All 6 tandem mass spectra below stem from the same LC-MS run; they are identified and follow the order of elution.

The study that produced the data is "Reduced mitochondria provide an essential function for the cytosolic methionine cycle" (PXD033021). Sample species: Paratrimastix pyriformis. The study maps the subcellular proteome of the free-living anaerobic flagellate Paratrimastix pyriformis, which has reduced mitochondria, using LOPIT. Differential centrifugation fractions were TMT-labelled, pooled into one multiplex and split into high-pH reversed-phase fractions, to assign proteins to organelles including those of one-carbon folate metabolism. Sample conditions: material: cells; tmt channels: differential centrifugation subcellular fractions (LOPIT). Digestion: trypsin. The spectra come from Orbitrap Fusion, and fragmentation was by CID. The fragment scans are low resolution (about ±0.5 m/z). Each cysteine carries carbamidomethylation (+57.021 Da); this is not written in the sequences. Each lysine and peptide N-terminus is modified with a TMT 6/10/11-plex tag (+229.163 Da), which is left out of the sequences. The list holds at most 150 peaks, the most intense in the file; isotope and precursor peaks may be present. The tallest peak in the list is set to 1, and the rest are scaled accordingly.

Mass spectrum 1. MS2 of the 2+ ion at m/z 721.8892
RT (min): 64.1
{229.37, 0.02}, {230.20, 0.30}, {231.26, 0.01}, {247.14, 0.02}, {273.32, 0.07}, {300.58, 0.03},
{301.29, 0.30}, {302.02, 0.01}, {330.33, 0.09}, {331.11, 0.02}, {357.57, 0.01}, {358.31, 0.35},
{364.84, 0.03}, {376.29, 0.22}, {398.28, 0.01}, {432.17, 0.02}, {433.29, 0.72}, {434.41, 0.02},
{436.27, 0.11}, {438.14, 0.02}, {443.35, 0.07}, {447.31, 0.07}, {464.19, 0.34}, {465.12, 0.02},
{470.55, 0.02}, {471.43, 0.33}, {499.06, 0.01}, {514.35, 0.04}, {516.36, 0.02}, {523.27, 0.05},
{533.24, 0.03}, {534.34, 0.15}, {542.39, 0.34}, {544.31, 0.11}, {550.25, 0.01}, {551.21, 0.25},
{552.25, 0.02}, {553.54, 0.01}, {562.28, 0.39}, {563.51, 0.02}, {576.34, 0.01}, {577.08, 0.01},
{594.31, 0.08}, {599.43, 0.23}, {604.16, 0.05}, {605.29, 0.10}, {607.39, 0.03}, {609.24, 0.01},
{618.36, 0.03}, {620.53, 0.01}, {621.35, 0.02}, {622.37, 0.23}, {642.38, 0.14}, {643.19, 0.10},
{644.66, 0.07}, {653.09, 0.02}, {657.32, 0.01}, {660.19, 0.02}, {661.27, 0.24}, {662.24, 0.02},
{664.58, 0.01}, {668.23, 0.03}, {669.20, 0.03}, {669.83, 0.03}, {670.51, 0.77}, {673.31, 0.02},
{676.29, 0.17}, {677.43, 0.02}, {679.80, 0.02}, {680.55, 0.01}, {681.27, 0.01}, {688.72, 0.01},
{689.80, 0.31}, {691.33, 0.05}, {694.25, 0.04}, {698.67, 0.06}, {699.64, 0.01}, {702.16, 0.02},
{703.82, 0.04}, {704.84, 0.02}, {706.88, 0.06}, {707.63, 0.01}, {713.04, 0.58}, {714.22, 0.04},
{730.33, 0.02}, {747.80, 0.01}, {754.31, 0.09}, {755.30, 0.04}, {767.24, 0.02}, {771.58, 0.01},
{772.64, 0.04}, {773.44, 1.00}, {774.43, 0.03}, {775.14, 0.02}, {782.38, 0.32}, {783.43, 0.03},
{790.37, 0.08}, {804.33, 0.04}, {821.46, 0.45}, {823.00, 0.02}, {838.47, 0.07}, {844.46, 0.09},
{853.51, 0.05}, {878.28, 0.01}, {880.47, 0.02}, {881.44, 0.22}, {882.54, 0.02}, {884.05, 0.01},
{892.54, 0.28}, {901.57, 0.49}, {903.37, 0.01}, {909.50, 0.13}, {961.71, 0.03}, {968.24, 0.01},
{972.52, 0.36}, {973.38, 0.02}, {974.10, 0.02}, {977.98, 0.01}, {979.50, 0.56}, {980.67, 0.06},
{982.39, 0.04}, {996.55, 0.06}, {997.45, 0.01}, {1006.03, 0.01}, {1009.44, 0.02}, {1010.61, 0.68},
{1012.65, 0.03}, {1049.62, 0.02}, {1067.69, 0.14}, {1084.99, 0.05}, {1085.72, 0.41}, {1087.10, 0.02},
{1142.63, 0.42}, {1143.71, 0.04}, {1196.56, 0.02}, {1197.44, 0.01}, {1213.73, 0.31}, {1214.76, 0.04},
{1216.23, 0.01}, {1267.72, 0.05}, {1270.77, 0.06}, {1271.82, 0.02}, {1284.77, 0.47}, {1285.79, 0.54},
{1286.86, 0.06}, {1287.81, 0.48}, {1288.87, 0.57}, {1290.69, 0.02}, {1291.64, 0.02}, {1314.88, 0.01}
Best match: AYSACVEGK
Posterior probability: 99%
Competing matches: n/a
Monoisotopic mass: 1441.7641 Da
Error: -0.2 ppm
Assignments:
a1	273.32
b1	301.29
y1-H2O	358.31
y1	376.29
y2	433.29
y2 isotope	434.41
a2	436.27
b2	464.19
b2 isotope	465.12
a3	523.27
b3-H2O	533.24
y3-H2O	544.31
b3	551.21
b3 isotope	552.25
y3	562.28
a4	594.31
b4-NH3	605.29
b4	622.37
y4	661.27
y4 isotope	662.24
p-H2O²⁺	713.04
b5	782.38
b5 isotope	783.43
y5-NH3	804.33
y5	821.46
b6	881.44
b6 isotope	882.54
y6	892.54
y7	979.50
y7 isotope	980.67
b7	1010.61
b8	1067.69
y8	1142.63
y8 isotope	1143.71

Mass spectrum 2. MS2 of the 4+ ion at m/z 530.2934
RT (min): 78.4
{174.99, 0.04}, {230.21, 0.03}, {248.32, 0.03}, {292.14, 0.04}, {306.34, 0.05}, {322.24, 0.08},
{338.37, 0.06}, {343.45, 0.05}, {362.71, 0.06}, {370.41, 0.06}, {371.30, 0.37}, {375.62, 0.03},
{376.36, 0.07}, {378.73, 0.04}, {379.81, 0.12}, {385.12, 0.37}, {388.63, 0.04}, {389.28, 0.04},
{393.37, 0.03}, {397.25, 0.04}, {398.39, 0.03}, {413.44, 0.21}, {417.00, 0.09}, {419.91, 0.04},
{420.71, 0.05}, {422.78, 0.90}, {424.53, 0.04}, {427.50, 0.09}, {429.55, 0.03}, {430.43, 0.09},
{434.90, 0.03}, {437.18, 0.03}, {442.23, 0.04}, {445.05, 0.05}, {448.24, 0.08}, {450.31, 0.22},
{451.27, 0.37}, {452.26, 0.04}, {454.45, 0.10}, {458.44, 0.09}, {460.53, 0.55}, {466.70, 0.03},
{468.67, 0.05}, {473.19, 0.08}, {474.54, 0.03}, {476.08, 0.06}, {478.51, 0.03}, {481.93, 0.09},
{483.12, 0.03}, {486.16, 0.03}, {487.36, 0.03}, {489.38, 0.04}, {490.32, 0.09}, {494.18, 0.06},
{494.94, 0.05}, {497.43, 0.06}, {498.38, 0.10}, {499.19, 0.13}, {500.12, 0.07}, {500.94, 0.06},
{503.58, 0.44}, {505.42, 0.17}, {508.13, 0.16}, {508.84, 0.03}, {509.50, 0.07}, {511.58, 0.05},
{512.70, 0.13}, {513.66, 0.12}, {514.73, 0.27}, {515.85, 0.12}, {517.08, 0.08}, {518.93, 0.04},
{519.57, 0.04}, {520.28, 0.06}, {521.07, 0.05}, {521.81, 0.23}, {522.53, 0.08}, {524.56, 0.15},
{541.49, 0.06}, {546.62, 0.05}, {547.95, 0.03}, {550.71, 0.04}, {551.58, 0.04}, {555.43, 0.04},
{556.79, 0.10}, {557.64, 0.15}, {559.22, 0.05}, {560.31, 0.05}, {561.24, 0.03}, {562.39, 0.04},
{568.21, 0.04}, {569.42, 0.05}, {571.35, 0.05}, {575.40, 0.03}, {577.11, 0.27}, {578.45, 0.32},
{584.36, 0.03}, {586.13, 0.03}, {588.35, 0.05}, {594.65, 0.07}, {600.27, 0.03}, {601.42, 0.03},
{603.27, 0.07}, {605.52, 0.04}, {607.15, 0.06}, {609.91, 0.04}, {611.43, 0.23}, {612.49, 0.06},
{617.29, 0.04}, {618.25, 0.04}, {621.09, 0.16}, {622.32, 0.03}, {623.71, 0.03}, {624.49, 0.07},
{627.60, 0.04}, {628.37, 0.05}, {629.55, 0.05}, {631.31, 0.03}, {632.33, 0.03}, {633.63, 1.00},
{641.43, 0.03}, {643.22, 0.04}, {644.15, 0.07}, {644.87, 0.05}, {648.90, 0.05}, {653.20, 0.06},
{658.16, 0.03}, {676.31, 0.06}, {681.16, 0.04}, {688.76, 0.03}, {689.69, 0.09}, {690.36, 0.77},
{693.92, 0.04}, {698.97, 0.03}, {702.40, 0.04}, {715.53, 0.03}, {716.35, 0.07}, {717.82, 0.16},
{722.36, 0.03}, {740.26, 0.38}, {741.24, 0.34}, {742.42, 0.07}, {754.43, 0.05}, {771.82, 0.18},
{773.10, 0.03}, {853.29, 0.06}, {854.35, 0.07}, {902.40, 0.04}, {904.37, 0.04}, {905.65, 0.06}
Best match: KNHGEQLLECLYR
Posterior probability: 99%
Competing matches: n/a
Monoisotopic mass: 2117.1457 Da
Error: -0.6 ppm
Assignments:
b6³⁺	385.12
b7³⁺	422.78
y6²⁺	427.50
b4²⁺	448.24
y3	451.27
y3 isotope	452.26
b8³⁺	460.53
b9³⁺	503.58
b10³⁺	556.79
b6²⁺	577.11
y4	611.43
b7²⁺	633.63
b8²⁺	690.36
y5	740.26

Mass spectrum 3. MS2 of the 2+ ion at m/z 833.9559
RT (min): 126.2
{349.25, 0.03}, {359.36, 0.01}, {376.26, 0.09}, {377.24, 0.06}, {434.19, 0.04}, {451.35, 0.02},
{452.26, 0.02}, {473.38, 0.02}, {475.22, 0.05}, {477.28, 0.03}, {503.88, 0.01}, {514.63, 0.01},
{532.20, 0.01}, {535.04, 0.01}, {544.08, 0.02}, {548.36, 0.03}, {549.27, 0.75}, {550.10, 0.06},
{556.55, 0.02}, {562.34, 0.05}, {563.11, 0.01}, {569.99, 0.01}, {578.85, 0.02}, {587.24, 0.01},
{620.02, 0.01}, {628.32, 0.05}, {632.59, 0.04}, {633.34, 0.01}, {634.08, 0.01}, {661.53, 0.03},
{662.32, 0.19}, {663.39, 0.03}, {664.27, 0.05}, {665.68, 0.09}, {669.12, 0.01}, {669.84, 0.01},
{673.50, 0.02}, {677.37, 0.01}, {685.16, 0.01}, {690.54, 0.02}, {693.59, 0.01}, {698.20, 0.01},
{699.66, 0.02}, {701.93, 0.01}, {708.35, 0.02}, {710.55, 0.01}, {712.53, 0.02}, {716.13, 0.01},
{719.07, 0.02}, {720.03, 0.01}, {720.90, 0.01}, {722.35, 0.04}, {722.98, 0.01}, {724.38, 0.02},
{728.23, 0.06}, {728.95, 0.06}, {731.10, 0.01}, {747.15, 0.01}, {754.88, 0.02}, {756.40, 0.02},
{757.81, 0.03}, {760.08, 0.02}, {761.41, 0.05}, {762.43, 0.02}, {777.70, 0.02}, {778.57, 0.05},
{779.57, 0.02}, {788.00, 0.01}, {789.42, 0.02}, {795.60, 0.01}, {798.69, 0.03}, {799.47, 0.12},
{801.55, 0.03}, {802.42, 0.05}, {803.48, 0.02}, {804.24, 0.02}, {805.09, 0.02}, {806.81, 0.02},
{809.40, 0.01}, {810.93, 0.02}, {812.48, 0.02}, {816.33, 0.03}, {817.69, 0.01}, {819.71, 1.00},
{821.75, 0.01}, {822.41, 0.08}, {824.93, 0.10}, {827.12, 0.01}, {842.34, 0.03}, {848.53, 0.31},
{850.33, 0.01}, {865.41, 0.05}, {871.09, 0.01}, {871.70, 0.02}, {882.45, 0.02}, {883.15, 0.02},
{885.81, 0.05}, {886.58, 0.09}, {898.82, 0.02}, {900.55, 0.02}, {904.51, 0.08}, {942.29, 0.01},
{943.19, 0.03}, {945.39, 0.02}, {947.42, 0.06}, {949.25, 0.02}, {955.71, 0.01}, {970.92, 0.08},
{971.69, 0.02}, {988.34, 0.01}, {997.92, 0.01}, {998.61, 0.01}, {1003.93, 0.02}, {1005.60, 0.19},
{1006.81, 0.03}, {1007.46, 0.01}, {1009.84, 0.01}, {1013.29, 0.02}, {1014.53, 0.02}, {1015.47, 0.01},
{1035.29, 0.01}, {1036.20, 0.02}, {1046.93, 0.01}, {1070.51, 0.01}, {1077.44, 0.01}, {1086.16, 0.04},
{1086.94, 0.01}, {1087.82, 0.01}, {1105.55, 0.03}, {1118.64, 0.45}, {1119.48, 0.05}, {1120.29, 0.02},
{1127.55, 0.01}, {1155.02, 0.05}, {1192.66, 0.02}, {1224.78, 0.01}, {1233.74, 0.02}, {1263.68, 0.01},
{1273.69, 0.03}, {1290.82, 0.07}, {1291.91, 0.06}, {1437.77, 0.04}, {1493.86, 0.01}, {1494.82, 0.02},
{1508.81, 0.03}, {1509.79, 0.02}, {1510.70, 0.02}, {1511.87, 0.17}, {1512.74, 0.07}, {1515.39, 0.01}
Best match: FGDLWPCSVK
Posterior probability: 99%
Competing matches: n/a
Monoisotopic mass: 1665.8954 Da
Error: +1.1 ppm
Assignments:
a1	349.25
y1	376.26
b2	434.19
y2	475.22
b3	549.27
b3 isotope	550.10
y3	562.34
b4	662.32
b4 isotope	663.39
y4	722.35
y5-H2O	801.55
y5-NH3	802.42
y5-NH3 isotope	803.48
y5	819.71
p-H2O²⁺	824.93
b5	848.53
y6	1005.60
b7	1105.55
y7	1118.64
y7 isotope	1119.48
b8	1192.66
y9	1290.82
y9 isotope	1291.91

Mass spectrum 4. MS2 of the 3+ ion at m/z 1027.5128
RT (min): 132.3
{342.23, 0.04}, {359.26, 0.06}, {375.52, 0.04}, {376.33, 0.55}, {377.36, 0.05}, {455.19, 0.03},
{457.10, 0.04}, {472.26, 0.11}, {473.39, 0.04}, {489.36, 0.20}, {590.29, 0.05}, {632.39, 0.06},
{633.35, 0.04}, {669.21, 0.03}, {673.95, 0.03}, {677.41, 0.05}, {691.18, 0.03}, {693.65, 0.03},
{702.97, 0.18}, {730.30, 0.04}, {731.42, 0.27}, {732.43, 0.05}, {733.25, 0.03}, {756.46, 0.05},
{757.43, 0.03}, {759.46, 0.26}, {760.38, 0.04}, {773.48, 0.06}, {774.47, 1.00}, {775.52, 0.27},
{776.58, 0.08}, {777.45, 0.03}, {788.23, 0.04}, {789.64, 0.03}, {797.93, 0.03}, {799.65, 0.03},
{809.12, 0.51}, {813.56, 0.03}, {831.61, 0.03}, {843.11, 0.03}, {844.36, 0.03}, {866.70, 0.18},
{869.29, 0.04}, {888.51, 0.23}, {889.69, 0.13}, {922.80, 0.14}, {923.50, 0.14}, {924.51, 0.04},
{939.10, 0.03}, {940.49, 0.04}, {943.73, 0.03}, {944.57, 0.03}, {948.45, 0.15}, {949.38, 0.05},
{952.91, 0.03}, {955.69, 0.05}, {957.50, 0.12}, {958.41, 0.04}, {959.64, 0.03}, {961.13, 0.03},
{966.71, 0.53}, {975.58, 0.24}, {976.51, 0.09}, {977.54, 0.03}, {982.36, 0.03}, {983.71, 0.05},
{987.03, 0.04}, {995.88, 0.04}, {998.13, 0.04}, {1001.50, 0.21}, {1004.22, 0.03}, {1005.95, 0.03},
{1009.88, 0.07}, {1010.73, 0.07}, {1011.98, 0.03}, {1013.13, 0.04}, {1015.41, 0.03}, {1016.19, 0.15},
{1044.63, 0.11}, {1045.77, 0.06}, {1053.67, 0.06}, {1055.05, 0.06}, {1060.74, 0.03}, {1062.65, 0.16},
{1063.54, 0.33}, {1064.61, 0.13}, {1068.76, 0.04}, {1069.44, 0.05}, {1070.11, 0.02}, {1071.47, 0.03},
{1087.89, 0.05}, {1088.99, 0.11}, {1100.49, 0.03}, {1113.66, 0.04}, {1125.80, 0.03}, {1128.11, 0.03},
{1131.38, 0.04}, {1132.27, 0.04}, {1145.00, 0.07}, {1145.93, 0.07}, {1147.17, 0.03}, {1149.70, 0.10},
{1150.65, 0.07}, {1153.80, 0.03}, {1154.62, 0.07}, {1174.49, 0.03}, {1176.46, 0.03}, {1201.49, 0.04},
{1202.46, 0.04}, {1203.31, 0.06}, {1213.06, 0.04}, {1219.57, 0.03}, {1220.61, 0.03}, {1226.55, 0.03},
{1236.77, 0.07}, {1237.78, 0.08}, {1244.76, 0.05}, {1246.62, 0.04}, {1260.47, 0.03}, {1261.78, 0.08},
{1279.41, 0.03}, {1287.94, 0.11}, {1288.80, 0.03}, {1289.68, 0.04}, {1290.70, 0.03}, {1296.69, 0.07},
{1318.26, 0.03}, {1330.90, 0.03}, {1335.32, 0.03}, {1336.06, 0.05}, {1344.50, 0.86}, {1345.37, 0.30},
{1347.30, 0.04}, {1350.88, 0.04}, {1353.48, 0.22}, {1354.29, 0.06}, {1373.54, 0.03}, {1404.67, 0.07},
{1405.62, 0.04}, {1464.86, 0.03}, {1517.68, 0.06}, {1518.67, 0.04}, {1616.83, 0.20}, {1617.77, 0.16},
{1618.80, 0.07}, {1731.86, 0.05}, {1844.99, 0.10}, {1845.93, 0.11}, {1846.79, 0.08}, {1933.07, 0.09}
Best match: EICVGCDPEDLVDLSSSSNPSTIK
Posterior probability: 99%
Competing matches: n/a
Monoisotopic mass: 3079.5095 Da
Error: +2.3 ppm
Assignments:
y1	376.33
y1 isotope	377.36
b2	472.26
b2 isotope	473.39
y2	489.36
b3	632.39
y4	677.41
b10²⁺	702.97
b4	731.42
b4 isotope	732.43
y5-H2O	756.46
y5-H2O isotope	757.43
b11²⁺	759.46
y5	774.47
y5 isotope	775.52
b12²⁺	809.12
b13²⁺	866.70
y6	888.51
y6 isotope	889.69
b14²⁺	922.80
b6	948.45
b6 isotope	949.38
b15-H2O²⁺ or y7-H2O	957.50
y16²⁺	961.13
b15²⁺	966.71
y7	975.58
y7 isotope	976.51
y8-H2O or b17-H2O²⁺	1044.63
y8	1062.65
b7	1063.54
b7 isotope	1064.61
y9	1149.70
y9 isotope	1150.65
y10	1236.77
b9	1289.68
b9 isotope	1290.70
b23-H2O²⁺	1344.50
b23²⁺	1353.48
b10	1404.67
b10 isotope	1405.62
y12	1464.86
b11	1517.68
b11 isotope	1518.67
b12	1616.83
b12 isotope	1617.77
b13	1731.86
b14	1844.99
b14 isotope	1845.93

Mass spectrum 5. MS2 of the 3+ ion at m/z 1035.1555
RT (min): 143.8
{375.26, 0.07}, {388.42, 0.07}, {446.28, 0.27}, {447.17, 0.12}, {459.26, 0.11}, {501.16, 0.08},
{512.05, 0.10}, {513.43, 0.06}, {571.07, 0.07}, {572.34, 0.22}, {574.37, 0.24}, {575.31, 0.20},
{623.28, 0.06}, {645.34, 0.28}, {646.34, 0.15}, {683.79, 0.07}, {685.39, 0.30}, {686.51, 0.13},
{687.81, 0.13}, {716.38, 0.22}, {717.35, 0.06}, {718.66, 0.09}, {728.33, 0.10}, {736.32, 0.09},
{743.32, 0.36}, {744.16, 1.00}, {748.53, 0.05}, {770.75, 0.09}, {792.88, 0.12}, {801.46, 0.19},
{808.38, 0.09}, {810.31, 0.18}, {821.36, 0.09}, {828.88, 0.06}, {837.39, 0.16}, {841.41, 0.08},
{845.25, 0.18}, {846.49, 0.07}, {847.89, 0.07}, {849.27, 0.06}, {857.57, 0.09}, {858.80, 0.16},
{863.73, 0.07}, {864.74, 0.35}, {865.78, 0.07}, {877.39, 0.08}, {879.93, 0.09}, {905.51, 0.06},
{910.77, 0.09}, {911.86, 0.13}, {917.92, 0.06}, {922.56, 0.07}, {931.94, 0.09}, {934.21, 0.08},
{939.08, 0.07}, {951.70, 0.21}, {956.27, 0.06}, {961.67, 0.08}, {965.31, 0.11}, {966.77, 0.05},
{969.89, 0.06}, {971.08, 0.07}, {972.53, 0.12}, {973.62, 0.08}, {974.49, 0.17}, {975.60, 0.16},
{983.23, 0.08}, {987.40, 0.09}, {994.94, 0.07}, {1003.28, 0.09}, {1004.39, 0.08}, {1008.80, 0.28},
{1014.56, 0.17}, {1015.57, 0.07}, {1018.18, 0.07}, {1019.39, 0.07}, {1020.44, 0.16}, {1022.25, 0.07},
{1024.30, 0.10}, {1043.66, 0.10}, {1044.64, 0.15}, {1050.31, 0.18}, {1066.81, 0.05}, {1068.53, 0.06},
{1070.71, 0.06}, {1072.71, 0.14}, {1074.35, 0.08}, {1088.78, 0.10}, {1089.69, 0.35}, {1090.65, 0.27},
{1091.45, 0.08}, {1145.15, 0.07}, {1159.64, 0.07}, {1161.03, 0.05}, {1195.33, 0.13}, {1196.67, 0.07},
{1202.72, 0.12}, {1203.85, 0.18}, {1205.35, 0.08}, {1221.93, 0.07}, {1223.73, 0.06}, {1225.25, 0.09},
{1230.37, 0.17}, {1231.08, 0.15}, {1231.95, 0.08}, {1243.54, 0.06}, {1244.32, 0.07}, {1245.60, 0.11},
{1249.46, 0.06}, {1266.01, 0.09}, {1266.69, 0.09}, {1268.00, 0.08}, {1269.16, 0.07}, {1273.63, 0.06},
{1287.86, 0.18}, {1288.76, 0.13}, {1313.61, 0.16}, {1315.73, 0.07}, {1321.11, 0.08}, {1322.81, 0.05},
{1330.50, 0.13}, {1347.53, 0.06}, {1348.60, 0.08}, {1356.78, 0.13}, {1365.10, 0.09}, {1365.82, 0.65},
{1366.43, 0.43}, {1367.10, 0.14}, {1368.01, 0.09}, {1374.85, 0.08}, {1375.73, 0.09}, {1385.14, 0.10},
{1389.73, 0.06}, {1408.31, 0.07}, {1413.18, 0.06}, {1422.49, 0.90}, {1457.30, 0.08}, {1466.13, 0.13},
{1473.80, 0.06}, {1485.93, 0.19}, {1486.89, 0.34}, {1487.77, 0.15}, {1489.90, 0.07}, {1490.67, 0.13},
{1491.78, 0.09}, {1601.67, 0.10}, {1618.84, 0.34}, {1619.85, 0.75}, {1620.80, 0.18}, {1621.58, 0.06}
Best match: SAALLGDDADESDEPWLDEEAAQALSR
Posterior probability: 99%
Competing matches: n/a
Monoisotopic mass: 3102.4468 Da
Error: -0.7 ppm
Assignments:
y3	375.26
b2	388.42
y4	446.28
b3	459.26
b4	572.34
y5	574.37
y6	645.34
y6 isotope	646.34
b5	685.39
b5 isotope	686.51
y7	716.38
y7 isotope	717.35
y13²⁺	743.32
b7	857.57
b16²⁺	951.70
b8	972.53
y9	974.49
b9	1043.66
y10	1089.69
y10 isotope	1090.65
y11	1202.72
b21²⁺	1230.37
y23²⁺	1266.69
b24²⁺	1365.10
b12	1374.85
y13	1485.93
b13	1489.90
b14	1618.84

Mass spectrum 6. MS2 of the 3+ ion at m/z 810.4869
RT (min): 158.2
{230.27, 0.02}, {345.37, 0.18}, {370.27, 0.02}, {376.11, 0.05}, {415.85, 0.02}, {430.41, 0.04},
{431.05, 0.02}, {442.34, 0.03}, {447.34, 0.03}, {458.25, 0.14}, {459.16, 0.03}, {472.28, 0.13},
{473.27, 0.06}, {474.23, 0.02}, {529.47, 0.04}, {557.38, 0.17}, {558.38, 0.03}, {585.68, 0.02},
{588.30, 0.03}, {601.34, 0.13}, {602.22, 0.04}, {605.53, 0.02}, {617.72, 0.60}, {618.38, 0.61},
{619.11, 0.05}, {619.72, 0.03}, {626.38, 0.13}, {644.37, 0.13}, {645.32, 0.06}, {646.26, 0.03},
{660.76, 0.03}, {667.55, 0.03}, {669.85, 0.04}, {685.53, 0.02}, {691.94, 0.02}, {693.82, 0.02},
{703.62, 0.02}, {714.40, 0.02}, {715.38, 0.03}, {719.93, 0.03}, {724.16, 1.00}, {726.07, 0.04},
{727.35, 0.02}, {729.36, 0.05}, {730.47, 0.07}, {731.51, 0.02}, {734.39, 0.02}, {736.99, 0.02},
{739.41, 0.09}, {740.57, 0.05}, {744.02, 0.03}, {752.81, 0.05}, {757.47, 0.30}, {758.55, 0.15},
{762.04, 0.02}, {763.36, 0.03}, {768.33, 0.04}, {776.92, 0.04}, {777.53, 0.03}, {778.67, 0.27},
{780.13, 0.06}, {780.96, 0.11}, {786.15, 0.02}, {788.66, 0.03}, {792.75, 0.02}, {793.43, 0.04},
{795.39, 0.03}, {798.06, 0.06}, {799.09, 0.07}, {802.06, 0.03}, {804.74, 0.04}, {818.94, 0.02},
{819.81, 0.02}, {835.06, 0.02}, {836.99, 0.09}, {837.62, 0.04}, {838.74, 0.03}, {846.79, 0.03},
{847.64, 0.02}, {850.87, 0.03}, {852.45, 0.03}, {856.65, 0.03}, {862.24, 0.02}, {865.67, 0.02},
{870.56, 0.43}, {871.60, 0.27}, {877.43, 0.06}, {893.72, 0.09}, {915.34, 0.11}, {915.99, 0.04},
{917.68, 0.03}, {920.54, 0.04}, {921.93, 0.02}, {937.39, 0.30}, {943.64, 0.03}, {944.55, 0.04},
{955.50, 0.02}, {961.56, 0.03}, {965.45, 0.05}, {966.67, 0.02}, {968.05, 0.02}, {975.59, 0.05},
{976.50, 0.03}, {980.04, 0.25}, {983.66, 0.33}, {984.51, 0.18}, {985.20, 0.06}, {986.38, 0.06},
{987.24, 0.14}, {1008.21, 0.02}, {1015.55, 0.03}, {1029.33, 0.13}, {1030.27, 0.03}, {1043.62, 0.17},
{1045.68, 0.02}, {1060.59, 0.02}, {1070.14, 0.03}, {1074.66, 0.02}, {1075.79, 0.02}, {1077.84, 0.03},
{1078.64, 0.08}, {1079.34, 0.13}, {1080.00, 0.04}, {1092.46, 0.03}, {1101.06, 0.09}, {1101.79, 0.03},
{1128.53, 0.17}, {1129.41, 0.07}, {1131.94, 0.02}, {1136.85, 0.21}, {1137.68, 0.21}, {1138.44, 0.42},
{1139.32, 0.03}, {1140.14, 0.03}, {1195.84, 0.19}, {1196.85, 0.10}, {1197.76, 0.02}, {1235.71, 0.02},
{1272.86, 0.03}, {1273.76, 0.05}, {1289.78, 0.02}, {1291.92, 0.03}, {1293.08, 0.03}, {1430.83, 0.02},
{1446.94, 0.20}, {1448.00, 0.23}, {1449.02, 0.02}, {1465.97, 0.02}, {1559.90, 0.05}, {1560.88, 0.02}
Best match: DLVSLLIPDKFEEVVVR
Posterior probability: 99%
Competing matches: n/a
Monoisotopic mass: 2428.4347 Da
Error: +1.7 ppm
Assignments:
b1	345.37
b2	458.25
b2 isotope	459.16
y4	472.28
b3	557.38
b3 isotope	558.38
y5	601.34
y5 isotope	602.22
y8²⁺	617.72
b4-H2O	626.38
b4	644.37
b4 isotope	645.32
y10²⁺	724.16
y6	730.47
y6 isotope	731.51
b5-H2O	739.41
b5-H2O isotope	740.57
b5	757.47
b5 isotope	758.55
y12²⁺	836.99
b6	870.56
b6 isotope	871.60
y7	877.43
y13²⁺	893.72
b12²⁺	915.34
y14²⁺	937.39
b13²⁺	980.04
b7	983.66
b7 isotope	984.51
b14²⁺	1029.33
y16²⁺	1043.62
b15²⁺	1078.64
b16²⁺	1128.53
b9	1195.84
b9 isotope	1196.85
y10	1446.94
y11	1559.90
y11 isotope	1560.88